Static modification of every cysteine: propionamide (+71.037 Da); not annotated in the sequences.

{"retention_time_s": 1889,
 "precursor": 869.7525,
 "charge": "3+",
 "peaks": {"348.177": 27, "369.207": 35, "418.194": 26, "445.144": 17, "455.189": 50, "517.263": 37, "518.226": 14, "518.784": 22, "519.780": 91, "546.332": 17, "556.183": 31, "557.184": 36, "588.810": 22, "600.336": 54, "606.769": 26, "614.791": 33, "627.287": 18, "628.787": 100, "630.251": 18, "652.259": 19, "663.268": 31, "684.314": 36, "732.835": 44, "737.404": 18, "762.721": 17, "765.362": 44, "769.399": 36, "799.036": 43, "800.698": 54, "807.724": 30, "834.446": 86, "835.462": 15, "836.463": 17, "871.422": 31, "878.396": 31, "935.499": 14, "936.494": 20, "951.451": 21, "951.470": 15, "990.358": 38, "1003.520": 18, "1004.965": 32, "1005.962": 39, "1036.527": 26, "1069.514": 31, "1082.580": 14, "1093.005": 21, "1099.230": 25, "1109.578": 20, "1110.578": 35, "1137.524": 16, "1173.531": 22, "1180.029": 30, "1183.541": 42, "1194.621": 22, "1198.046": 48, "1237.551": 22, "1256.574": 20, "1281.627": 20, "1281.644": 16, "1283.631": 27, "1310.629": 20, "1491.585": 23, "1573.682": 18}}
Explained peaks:
600.336 → y6
737.404 → y7
369.207 → y7^2+
834.446 → y8
935.499 → y9
1036.527 → y10
518.784 → y10^2+
1194.621 → y12
1281.644 → y13
1198.046 → y23^2+
799.036 → y23^3+
1069.514 → b9
588.810 → y12-H2O^2+
546.332 → b5-H2O
1237.551 → b11-H2O
878.396 → b17-H2O^2+
1173.531 → b23-H2O^2+
556.183 → int. HECD
Peptide matches:
1) IVTIHECDSGEASSATTPHPATSPK - 90%
PTMs: only the fixed ones
Elemental formula: C109H175N31O41S
Monoisotopic mass: 2606.2282 Da
Intensity explained: 29%
Bond coverage: 9 of 24
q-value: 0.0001
Measured neutral mass: 2606.236 Da
Order not fixed by the main ion series: I1-V2, T3-S9, G10-A12, S14-A15, P20-K25

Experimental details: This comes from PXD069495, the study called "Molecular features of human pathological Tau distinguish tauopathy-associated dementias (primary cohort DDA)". Taxon: Homo sapiens. The sample: material: cerebral cortex; clinical group: chronic traumatic encephalopathy; extract: sarkosyl-insoluble fraction. Digested with trypsin. Analysis was carried out on timsTOF Pro.